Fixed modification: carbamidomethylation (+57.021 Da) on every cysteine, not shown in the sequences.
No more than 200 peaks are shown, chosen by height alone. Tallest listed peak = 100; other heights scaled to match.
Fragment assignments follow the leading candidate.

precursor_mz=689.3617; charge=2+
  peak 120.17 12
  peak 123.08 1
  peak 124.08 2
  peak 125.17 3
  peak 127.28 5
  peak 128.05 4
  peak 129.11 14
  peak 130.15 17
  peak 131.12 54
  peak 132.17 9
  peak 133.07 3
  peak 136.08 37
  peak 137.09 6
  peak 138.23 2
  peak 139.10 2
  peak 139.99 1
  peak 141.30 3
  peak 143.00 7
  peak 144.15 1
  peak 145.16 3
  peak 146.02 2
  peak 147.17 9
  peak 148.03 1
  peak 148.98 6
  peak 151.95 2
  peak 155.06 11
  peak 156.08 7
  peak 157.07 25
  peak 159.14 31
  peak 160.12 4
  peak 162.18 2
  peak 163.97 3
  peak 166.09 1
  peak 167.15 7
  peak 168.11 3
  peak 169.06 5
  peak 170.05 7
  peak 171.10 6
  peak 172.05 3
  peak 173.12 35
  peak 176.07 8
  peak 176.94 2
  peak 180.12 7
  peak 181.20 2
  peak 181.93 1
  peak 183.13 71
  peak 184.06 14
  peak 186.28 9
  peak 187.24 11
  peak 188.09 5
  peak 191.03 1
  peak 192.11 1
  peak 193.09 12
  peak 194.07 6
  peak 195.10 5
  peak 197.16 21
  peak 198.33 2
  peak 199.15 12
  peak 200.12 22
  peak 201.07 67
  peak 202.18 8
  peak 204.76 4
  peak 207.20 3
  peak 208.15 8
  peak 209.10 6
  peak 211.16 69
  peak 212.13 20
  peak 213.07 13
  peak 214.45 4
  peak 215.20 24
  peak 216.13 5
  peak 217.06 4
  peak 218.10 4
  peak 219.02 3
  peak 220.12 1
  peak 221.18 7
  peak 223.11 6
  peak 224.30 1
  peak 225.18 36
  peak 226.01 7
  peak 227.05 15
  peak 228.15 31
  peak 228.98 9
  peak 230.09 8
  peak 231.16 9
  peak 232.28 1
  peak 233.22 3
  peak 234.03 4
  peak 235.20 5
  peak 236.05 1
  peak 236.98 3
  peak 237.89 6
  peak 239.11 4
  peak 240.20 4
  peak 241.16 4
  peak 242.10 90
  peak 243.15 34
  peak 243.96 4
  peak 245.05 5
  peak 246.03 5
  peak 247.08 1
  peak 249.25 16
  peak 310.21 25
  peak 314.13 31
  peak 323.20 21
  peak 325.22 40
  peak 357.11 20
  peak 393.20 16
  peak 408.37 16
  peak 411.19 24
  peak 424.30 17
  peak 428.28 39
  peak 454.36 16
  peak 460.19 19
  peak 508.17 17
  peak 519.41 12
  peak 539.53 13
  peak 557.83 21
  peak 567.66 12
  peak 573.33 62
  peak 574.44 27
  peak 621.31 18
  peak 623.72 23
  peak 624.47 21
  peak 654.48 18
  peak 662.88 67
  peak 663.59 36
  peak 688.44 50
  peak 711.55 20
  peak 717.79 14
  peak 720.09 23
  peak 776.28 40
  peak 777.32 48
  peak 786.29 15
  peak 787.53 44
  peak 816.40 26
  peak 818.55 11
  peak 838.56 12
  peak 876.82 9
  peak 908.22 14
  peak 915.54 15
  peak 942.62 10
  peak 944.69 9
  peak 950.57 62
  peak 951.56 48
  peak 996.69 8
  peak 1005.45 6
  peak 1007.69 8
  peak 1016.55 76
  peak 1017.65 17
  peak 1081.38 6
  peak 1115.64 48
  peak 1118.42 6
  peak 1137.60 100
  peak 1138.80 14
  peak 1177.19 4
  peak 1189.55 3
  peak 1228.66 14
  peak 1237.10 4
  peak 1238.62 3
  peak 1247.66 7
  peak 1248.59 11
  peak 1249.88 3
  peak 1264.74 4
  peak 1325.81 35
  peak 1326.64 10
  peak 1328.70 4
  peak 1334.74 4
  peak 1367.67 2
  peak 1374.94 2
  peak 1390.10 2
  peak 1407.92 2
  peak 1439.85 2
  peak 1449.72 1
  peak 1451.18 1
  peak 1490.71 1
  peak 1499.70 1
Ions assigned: imm. Y (136.08); y1-H2O (157.07); imm. W (159.14); b2-NH3 (225.18); b2 (242.10); b3-NH3 (411.19); b3 (428.28); y4 (460.19); y5 (573.33); y5 M+1 (574.44); y7 (787.53); y8 (950.57); y8 M+1 (951.56); y10-NH3 (1247.66); y10 (1264.74)
Candidates:
- LQWYVDLGIDR - 0.99
Modifications: none
Share of listed intensity explained: 21%
Bond coverage: 6 of 10
Protein match: Glycine--tRNA ligase (glyS, A0R0R9)
Observed mass: 1376.709 Da
Order not shown by the fragments: V5-D6, G8-R11

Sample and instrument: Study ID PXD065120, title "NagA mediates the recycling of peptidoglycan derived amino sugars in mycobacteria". Sample source (organism): Mycolicibacterium smegmatis. Sample details: material: whole cells; medium: Middlebrook 7H9; time: mid-exponential phase (OD600 0.8); genotype: wild type. Digestion was done with trypsin. MS instrument: Orbitrap Fusion. Fragment m/z values are accurate only to about 0.5.